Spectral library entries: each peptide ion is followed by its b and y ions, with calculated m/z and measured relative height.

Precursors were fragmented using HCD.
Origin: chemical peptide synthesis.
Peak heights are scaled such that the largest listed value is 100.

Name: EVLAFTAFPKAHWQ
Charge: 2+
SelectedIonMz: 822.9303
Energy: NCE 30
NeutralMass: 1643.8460
229.12 100 b2
766.40 87 y6
342.20 71 b3
1085.55 47 y9
413.24 44 b4
1232.62 43 y10
913.47 39 y7
984.51 31 y8
1303.66 23 y11
470.21 22 y3
652.33 14 y11++
333.16 13 y2
541.25 12 y4
708.87 12 y12++
147.08 11 y1
616.81 9 y10++
560.31 8 b5
732.39 8 b7
1312.70 8 b12
543.28 7 y9++
661.36 6 b6
669.35 5 y5
749.90 5 b13++
1416.74 5 y12
656.86 4 b12++
879.46 4 b8
1175.65 4 b11
457.24 2 y7++
588.33 2 b11++

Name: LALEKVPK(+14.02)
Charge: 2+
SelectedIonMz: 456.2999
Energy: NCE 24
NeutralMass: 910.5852
364.24 100 y6++
399.76 78 y7++
727.47 67 y6
185.13 42 b2
614.39 39 y5
258.18 27 y2
485.34 25 y4
798.51 17 y7
654.42 14 b6
357.25 11 y3
427.26 9 b4
298.21 8 b3
161.13 4 y1
555.35 4 b5
307.70 2 y5++
751.47 2 b7

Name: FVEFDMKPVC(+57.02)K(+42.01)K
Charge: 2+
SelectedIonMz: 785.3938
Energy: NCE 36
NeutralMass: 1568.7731
673.37 100 y5
247.14 44 b2
477.25 33 y3
317.22 22 y2
801.47 20 y6
932.51 16 y7
147.11 15 y1
376.19 14 b3
1047.53 14 y8
1194.60 13 y9
1323.64 12 y10
576.32 5 y4
597.80 4 y9++

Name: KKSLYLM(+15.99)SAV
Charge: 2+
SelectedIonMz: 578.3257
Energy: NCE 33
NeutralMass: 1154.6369
733.46 100 b6
189.12 89 y2
118.09 88 y1
620.38 62 b5
880.50 52 b7
257.20 42 b2
484.27 41 b8++
457.31 38 b4
967.53 38 b8
440.75 36 b7++
519.79 31 b9++
1038.57 31 b9
276.16 29 y3
423.19 22 y4
344.23 13 b3
367.23 13 b6++
536.27 12 y5
1027.55 6 y9